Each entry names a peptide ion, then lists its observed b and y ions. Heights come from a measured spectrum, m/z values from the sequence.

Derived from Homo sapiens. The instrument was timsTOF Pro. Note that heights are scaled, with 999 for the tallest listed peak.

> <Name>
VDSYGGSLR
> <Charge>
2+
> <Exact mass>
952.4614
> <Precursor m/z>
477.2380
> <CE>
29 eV
m/z | Abund | annotation
---: | ---: | ---:
288.2030 | 281 | y2
302.1347 | 419 | b3
432.2565 | 649 | y4
489.2780 | 999 | y5
652.3413 | 574 | y6
739.3734 | 494 | y7
854.4003 | 735 | y8

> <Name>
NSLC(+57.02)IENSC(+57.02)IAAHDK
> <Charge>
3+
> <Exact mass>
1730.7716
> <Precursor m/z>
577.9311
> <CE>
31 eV
m/z | Abund | annotation
---: | ---: | ---:
262.1397 | 124 | y2
315.1663 | 782 | b3
399.1987 | 757 | y3
470.2358 | 720 | y4
475.1969 | 316 | b4
541.2729 | 980 | y5
572.7562 | 819 | y10^2
588.2810 | 360 | b5
629.2982 | 614 | y11^2
654.3569 | 999 | y6
709.3136 | 521 | y12^2
717.3236 | 509 | b6
765.8556 | 652 | y13^2
814.3876 | 341 | y7
901.4196 | 546 | y8
1015.4626 | 559 | y9
1144.5051 | 478 | y10
1257.5892 | 478 | y11

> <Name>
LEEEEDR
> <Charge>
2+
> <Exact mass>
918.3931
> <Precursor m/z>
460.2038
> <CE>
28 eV
m/z | Abund | annotation
---: | ---: | ---:
243.1339 | 224 | b2
290.1459 | 168 | y2
419.1885 | 183 | y3
548.2311 | 380 | y4
677.2737 | 999 | y5
806.3163 | 779 | y6

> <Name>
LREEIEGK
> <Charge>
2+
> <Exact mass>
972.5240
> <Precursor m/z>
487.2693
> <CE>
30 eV
m/z | Abund | annotation
---: | ---: | ---:
204.1343 | 55 | y2
270.1924 | 59 | b2
333.1768 | 112 | y3
399.2350 | 69 | b3
446.2609 | 37 | y4
528.2776 | 999 | b4
575.3035 | 98 | y5
641.3617 | 679 | b5
704.3461 | 120 | y6
770.4043 | 881 | b6
827.4258 | 377 | b7
860.4472 | 37 | y7

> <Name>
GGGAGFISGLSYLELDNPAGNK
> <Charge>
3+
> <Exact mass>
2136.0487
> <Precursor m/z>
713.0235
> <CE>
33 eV
m/z | Abund | annotation
---: | ---: | ---:
486.2671 | 999 | y5
560.2827 | 521 | b7
600.3100 | 489 | y6
647.3148 | 579 | b8
704.3362 | 600 | b9
715.3369 | 489 | y7
717.3672 | 144 | y13^2
817.4203 | 229 | b10
828.4210 | 356 | y8
904.4523 | 409 | b11
957.4636 | 303 | y9
1067.5156 | 313 | b12
1309.6423 | 117 | b14

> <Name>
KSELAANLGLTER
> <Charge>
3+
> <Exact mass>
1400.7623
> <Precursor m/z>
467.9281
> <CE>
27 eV
m/z | Abund | annotation
---: | ---: | ---:
405.2092 | 999 | y3
458.2609 | 487 | b4
518.2933 | 798 | y4
529.2980 | 460 | b5
575.3148 | 597 | y5
600.3351 | 396 | b6
688.3988 | 441 | y6
714.3781 | 525 | b7

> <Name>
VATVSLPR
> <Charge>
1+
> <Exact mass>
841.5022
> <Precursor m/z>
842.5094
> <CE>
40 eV
m/z | Abund | annotation
---: | ---: | ---:
371.2289 | 868 | b4
385.2558 | 882 | y3
458.2609 | 635 | b5
472.2878 | 576 | y4
571.3450 | 780 | b6
571.3562 | 999 | y5

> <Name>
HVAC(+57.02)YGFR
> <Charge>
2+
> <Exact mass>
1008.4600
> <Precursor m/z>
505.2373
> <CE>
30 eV
m/z | Abund | annotation
---: | ---: | ---:
379.2088 | 490 | y3
542.2722 | 999 | y4
702.3028 | 380 | y5
773.3399 | 723 | y6
872.4083 | 300 | y7

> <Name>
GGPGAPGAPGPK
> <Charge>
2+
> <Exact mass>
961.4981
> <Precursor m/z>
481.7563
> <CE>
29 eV
m/z | Abund | annotation
---: | ---: | ---:
340.1616 | 206 | b5
437.2143 | 234 | b6
494.2358 | 266 | b7
526.2984 | 139 | y6
565.2729 | 180 | b8
623.3511 | 715 | y7
694.3882 | 999 | y8
816.3999 | 164 | b11
848.4625 | 99 | y10

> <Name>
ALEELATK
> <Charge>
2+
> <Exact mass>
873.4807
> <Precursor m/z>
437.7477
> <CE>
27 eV
m/z | Abund | annotation
---: | ---: | ---:
248.1605 | 72 | y2
314.1711 | 133 | b3
319.1976 | 176 | y3
432.2816 | 284 | y4
443.2137 | 190 | b4
556.2977 | 56 | b5
561.3243 | 271 | y5
690.3668 | 999 | y6
803.4509 | 162 | y7

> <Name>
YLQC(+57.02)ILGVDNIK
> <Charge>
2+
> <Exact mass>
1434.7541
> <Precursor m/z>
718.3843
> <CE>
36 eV
m/z | Abund | annotation
---: | ---: | ---:
489.2667 | 999 | y4
565.2439 | 68 | b4
588.3351 | 666 | y5
645.3566 | 469 | y6
758.4407 | 605 | y7
871.5247 | 810 | y8
1031.5554 | 999 | y9
1159.6140 | 507 | y10

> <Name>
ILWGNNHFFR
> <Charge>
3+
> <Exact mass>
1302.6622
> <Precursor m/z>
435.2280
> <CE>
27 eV
m/z | Abund | annotation
---: | ---: | ---:
322.1874 | 497 | y2
360.6824 | 357 | y5^2
446.2146 | 999 | y7^2
469.2558 | 538 | y3
539.2543 | 366 | y8^2
606.3147 | 389 | y4
720.3576 | 380 | y5
834.4006 | 506 | y6
835.4210 | 303 | b7
891.4220 | 583 | y7
1077.5013 | 221 | y8

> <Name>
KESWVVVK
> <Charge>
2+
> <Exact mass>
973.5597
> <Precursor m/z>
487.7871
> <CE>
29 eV
m/z | Abund | annotation
---: | ---: | ---:
345.2496 | 502 | y3
444.3181 | 591 | y4
531.2562 | 343 | b4
630.3246 | 999 | b5
630.3973 | 597 | y5
717.4294 | 636 | y6
729.3930 | 537 | b6
828.4614 | 561 | b7
846.4720 | 303 | y7

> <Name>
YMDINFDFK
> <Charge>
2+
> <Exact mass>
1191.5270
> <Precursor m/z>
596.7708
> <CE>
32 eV
m/z | Abund | annotation
---: | ---: | ---:
294.1812 | 479 | y2
409.2082 | 431 | y3
410.1380 | 999 | b3
556.2766 | 379 | y4
637.2650 | 436 | b5
670.3195 | 579 | y5
783.4036 | 505 | y6
898.4305 | 904 | y7
1029.4709 | 342 | y8